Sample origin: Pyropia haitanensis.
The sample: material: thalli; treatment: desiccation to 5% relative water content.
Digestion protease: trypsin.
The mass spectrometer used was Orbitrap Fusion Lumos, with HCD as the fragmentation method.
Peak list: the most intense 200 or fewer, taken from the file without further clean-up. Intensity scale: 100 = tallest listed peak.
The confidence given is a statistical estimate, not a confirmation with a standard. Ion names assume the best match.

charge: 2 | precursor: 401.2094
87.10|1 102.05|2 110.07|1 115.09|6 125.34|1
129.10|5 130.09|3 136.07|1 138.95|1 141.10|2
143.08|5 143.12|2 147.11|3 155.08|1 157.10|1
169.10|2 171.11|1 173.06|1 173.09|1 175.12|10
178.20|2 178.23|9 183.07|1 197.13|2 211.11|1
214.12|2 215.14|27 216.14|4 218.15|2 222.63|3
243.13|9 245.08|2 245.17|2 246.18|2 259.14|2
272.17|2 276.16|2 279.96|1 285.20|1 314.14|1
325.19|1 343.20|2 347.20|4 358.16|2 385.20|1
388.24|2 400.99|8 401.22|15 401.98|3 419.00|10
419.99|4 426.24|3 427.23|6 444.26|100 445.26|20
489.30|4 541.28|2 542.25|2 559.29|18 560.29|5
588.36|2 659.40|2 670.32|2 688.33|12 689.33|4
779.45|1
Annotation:
imm E 102.05
internal-PA-CO 141.10
internal-PA 169.10
internal-AT 173.09
y1 175.12
y4-NH3²⁺ 214.12
a2 215.14
a2 isotope 216.14
y4²⁺ 222.63
b2 243.13
internal-ED 245.08
y2-NH3 259.14
y2 276.16
y3 347.20
b3 358.16
y4-H2O 426.24
y4-NH3 427.23
y4 444.26
y4 isotope 445.26
y5-H2O 541.28
y5-NH3 542.25
y5 559.29
y5 isotope 560.29
y6-H2O 670.32
y6 688.33
y6 isotope 689.33
Likeliest peptide: LEDPATR
Est. probability: 99%
Calculated mass: 800.4028 Da; Precursor mass error: +1.8 ppm; Explained intensity: 68%; Bond coverage: 6 of 6; Peptide ends: one end was not made by the enzyme; Stretches of unproven order: none